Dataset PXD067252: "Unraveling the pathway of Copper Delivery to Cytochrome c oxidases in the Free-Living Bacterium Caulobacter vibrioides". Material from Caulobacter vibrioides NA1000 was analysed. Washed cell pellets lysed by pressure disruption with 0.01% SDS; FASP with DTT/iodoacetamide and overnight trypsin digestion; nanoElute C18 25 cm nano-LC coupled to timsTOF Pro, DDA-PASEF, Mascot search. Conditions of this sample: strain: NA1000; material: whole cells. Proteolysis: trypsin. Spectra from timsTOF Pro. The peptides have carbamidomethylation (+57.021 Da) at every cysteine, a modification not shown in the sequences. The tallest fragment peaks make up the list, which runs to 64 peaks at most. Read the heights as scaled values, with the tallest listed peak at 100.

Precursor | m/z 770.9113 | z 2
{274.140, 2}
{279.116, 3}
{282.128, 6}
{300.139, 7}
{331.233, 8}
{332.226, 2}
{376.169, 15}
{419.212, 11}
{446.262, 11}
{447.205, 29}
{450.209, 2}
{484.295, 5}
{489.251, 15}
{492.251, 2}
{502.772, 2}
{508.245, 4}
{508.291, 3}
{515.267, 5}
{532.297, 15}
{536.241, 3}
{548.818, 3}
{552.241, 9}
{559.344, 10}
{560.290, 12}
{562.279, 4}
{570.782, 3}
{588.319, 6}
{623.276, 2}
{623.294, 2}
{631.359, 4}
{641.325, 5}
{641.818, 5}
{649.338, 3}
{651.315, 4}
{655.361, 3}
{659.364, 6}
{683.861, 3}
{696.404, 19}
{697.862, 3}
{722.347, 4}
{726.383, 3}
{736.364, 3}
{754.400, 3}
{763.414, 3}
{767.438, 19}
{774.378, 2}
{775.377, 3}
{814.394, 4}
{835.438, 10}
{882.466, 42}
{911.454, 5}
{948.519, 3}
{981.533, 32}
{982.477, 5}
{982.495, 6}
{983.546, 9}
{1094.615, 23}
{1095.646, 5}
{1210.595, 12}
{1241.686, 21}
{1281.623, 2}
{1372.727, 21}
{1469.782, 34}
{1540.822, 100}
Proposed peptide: APMFLVDAHIDAIK
Est. probability: 99%
Protein: Hpt domain-containing protein (CCNA_01278, A0A0H3C6Y4); Location: 115-128; Taxon: Caulobacter vibrioides
What each peak is:
{274.140, 2} unknown
{279.116, 3} int. MF
{282.128, 6} b3-H2O
{300.139, 7} b3
{331.233, 8} y3
{332.226, 2} unknown
{376.169, 15} int. PMF
{419.212, 11} a4
{446.262, 11} y4
{447.205, 29} b4
{450.209, 2} unknown
{484.295, 5} unknown
{489.251, 15} int. PMFL
{492.251, 2} unknown
{502.772, 2} unknown
{508.245, 4} unknown
{508.291, 3} unknown
{515.267, 5} unknown
{532.297, 15} a5
{536.241, 3} unknown
{548.818, 3} unknown
{552.241, 9} unknown
{559.344, 10} y5
{560.290, 12} b5
{562.279, 4} unknown
{570.782, 3} unknown
{588.319, 6} int. PMFLV
{623.276, 2} unknown
{623.294, 2} unknown
{631.359, 4} a6
{641.325, 5} b12^2
{641.818, 5} unknown
{649.338, 3} unknown
{651.315, 4} unknown
{655.361, 3} unknown
{659.364, 6} b6
{683.861, 3} unknown
{696.404, 19} y6
{697.862, 3} b13^2
{722.347, 4} unknown
{726.383, 3} y13-H2O^2
{736.364, 3} unknown
{754.400, 3} unknown
{763.414, 3} unknown
{767.438, 19} y7
{774.378, 2} b7
{775.377, 3} unknown
{814.394, 4} unknown
{835.438, 10} unknown
{882.466, 42} y8
{911.454, 5} unknown
{948.519, 3} unknown
{981.533, 32} y9
{982.477, 5} b9
{982.495, 6} unknown
{983.546, 9} unknown
{1094.615, 23} y10
{1095.646, 5} unknown
{1210.595, 12} b11
{1241.686, 21} y11
{1281.623, 2} b12
{1372.727, 21} y12
{1469.782, 34} y13
{1540.822, 100} p